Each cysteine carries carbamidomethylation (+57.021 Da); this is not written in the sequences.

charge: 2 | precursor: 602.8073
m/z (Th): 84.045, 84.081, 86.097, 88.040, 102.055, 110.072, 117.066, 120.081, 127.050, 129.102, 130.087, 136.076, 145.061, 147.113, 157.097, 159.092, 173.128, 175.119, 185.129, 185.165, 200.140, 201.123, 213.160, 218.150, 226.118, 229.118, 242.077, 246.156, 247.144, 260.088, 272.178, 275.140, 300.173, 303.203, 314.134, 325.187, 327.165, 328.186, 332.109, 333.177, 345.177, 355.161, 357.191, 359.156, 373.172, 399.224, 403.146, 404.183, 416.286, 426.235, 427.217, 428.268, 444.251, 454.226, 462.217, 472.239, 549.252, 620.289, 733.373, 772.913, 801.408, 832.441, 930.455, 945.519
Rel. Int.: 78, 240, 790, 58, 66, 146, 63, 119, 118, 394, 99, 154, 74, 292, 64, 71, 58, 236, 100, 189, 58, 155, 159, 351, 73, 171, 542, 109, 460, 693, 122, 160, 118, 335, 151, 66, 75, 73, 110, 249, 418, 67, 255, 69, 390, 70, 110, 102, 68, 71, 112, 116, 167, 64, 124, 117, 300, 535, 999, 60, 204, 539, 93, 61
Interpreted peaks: 147.113 = y1 | 218.150 = y2 | 333.177 = y3 | 462.217 = y4 | 549.252 = y5 | 620.289 = y6 | 733.373 = y7 | 832.441 = y8 | 945.519 = y9 | 145.061 = b2 | 260.088 = b3 | 373.172 = b4 | 472.239 = b5 | 129.102 = y1-18 | 130.087 = y1-17 | 200.140 = y2-18 | 201.123 = y2-17 | 127.050 = b2-18 | 242.077 = b3-18 | 355.161 = b4-18 | 454.226 = b5-18 | 117.066 = a2 | 345.177 = a4 | 185.129 = internal LA | 185.165 = internal LV-28 | 213.160 = internal LV | 229.118 = internal DL | 328.186 = internal DLV | 332.109 = internal SED | 403.146 = internal ASED | 84.045 = imm E-18 | 84.081 = imm K-17 | 86.097 = imm L/I | 88.040 = imm D | 102.055 = imm E
Top candidate: GSDLVLASEDAK
Assignment confidence: 99%
PTMs: none | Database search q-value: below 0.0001 | Protein match: Uncharacterized protein (MXAN_3586, Q1D6E7) | Observed mass: 1203.600 Da | Stretches of unproven order: G1-S2

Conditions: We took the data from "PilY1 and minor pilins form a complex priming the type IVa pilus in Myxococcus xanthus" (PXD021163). The origin of the sample is Myxococcus xanthus DK 1622. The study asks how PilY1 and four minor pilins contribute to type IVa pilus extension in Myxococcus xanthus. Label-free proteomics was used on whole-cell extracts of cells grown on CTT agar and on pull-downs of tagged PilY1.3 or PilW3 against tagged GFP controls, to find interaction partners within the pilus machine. Cells lysed in 2% SLS at 95 °C, reduced (TCEP), alkylated (iodoacetamide), acetone precipitated, trypsin digested, C18 desalted; nanoLC C18 120 min gradient on Q Exactive Plus, data-dependent MS/MS, label-free quantification (iBAQ). Recorded for this sample: strain: DK1622 derivative. The enzyme used for digestion was trypsin.